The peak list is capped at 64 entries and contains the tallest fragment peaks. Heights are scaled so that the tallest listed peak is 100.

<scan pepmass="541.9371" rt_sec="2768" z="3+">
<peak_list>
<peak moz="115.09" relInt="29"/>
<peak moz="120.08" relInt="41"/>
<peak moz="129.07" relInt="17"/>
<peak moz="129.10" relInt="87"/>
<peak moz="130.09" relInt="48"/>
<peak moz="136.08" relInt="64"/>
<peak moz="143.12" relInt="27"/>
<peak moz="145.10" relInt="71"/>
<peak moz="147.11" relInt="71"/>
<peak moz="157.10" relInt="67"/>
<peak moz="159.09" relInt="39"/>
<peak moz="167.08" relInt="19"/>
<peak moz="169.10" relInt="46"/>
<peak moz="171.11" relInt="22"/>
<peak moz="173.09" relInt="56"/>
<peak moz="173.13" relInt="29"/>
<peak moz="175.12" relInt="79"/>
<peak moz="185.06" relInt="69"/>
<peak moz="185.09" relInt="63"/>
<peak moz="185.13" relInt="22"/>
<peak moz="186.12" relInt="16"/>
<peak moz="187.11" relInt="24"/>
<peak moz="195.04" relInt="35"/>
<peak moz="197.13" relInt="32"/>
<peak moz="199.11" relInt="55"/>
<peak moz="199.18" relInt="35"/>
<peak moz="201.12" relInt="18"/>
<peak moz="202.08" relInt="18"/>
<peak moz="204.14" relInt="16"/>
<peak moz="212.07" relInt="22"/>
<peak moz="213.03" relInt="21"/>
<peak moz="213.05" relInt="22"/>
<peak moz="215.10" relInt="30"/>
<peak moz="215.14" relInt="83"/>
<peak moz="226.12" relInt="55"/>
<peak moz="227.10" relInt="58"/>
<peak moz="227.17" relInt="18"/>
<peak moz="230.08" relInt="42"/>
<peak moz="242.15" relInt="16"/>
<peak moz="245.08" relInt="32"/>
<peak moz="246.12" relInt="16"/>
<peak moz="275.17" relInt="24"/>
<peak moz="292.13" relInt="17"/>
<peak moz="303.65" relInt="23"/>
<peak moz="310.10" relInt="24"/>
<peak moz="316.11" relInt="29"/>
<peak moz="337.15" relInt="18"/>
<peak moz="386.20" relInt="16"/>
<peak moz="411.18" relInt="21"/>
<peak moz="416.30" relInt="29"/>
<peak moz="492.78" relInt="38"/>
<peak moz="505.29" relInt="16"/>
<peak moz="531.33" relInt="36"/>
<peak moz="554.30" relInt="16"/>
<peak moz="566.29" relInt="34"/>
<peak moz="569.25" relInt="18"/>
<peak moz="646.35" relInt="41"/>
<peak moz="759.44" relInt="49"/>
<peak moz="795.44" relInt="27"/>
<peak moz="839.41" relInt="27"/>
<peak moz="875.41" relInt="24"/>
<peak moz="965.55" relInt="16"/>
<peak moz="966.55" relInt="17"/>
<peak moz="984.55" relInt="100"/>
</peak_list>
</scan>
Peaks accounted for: 984.55 is y8; 175.12 is y1; 759.44 is y6; 230.08 is b2; 646.35 is y5; 492.78 is y8++; 531.33 is y4; 416.30 is y3; 310.10 is b3-NH3; 213.05 is b2-NH3; 212.07 is b2-H2O; 411.18 is internal PSPE; 202.08 is a2; 569.25 is internal PQLDD
Sequence: DNPSPEPQLDDIKR
Confidence: very strong
Also possible: none in contention
Modifications: none
Formula: C68H110N20O26
Calculated mass: 1622.7900 Da
Precursor mass error: -0.3 ppm
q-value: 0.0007
From protein: ELL-associated factor 1 (EAF1, Q96JC9)
Position in protein: 162-175
Organism: Homo sapiens
Precursor neutral mass: 1622.789 Da
Residues the ladder does not order: D1-N2, P3-E6, P7-Q8, I12-K13

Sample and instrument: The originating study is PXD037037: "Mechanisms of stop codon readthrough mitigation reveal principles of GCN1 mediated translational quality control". Organisms in this study: Caenorhabditis elegans and Homo sapiens. Proteins were cut into peptides with trypsin. Mass spectrometer Q Exactive HF, fragmentation HCD.